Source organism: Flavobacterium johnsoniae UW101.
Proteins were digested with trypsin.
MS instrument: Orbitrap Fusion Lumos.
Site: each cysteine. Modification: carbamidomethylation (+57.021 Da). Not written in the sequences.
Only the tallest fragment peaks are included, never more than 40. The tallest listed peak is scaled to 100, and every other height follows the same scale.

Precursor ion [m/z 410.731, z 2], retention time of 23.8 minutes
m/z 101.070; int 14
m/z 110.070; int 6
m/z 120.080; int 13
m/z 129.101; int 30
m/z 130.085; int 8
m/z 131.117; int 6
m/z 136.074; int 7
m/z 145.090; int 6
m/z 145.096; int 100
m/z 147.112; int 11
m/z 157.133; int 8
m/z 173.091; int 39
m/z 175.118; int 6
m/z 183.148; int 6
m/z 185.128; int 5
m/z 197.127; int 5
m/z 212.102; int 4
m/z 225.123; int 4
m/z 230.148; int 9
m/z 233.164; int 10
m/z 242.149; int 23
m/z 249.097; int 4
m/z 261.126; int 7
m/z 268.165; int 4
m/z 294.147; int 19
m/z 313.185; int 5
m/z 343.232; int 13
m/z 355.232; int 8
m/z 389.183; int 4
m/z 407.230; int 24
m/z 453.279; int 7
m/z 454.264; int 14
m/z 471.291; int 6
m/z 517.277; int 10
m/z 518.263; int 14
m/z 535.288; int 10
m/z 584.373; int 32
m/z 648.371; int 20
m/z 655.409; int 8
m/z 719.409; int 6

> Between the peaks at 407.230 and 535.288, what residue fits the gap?
The residue matching the gap of 128.058 is glutamine (Q), residue mass 128.059.

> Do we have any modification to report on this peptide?
Yes, oxidation on M6.

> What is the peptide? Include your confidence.
TALQLM[Oxidation]K
Assignment confidence: secure
Close rivals: -

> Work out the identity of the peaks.
101.070 imm. Q, 129.101 y1-H2O+, 130.085 y1-NH3+, 145.096 a2+, 147.112 y1+, 157.133 int. AL-CO, 173.091 b2+, 185.128 int. AL, 230.148 y2-CH4SO+, 242.149 int. LQ, 261.126 int. LM[Oxidation], 268.165 b3-H2O+, 294.147 y2+, 313.185 int. ALQ, 343.232 y3-CH4SO+, 355.232 int. LQL, 389.183 int. QLM[Oxidation], 407.230 y3+, 471.291 y4-CH4SO+, 517.277 y4-H2O+, 518.263 y4-NH3+, 535.288 y4+, 584.373 y5-CH4SO+, 648.371 y5+, 655.409 y6-CH4SO+, 719.409 y6+

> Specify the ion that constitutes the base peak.
mz=145.096; ion=a2+; description=the first 2 residues (TA), charge 1+, minus CO

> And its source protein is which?
NAD-dependent epimerase/dehydratase (Fjoh_0551, A5FMI2), residues 225 to 231.

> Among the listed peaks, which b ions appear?
b2.